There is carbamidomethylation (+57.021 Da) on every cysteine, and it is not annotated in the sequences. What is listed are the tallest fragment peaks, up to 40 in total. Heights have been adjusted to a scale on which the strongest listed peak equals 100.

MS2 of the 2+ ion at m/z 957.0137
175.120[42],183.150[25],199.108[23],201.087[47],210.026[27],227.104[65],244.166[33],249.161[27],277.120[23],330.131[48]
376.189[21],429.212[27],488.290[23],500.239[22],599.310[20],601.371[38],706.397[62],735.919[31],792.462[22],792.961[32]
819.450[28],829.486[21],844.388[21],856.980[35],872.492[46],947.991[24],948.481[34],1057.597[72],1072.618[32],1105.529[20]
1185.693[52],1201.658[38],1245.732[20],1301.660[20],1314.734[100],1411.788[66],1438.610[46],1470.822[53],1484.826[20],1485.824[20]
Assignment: AEELGVEKVELDELLAR - 99%
Modified residues: none
Theoretical neutral mass: 1912.0153 Da
Precursor mass error: -1.3 ppm
Observed mass: 1912.013 Da
Peak assignments: {"y11": 1314.734, "y9": 1057.597, "y13": 1470.822, "y10": 1185.693, "b3": 330.131, "b2": 201.087, "y1": 175.120, "y5": 601.371, "y15(2+)": 856.980, "y14(2+)+i": 792.961, "y13(2+)": 735.919, "y14(2+)": 792.462, "b5": 500.239, "y7": 829.486, "b6": 599.310}

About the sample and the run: Protein cleavage by trypsin. Instrument for these spectra: Q Exactive.